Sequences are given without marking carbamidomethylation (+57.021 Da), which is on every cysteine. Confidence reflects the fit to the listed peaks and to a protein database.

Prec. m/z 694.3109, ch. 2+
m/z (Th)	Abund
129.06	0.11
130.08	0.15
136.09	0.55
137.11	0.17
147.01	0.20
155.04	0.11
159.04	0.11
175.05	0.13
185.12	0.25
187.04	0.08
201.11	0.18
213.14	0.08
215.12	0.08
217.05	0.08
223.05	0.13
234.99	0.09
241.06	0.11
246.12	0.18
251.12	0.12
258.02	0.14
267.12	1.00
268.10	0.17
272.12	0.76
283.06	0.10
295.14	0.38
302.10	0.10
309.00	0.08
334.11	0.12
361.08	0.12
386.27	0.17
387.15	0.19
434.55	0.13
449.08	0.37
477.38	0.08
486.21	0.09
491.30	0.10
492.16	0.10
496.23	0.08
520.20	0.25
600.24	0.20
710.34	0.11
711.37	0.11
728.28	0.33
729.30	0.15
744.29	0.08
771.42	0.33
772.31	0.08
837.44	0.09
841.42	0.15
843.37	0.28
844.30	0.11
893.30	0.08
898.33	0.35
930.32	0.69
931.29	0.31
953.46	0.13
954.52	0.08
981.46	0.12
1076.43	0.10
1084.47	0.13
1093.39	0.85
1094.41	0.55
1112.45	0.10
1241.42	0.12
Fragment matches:
ion	m/z
y1+ +R[Label:13C(6)15N(4)]	185.12
y2+ +S	272.12
y3+ +D	387.15
y4+ +V	486.21
y5+ +N	600.24
y6+ +Q	728.28
y7+ +D	843.37
y8+ +S	930.32
y9+ +Y	1093.39
b2+ +FF	295.14
y6-H2O+	710.34
y9-NH3+	1076.43
a2+	267.12
immonium Y	136.09
y6+ 13C	729.30
y7+ 13C	844.30
y8+ 13C	931.29
y9+ 13C	1094.41
Call: FFYSDQNVDSR[Label:13C(6)15N(4)] (prob. 99%)
Modified residues: a heavy SILAC label on R11
Chemical formula: C55[13C]6H84N12[15N]4O21
Mass error: -0.5 ppm
Bonds covered: 9 of 10
Observed mass: 1386.607 Da

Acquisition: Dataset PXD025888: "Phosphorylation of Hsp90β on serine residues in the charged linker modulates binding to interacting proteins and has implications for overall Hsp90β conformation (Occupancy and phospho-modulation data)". The sample material stems from Homo sapiens. The instrument in this experiment was Orbitrap Fusion. Low-resolution MS/MS; allow 0.5 m/z on fragment masses.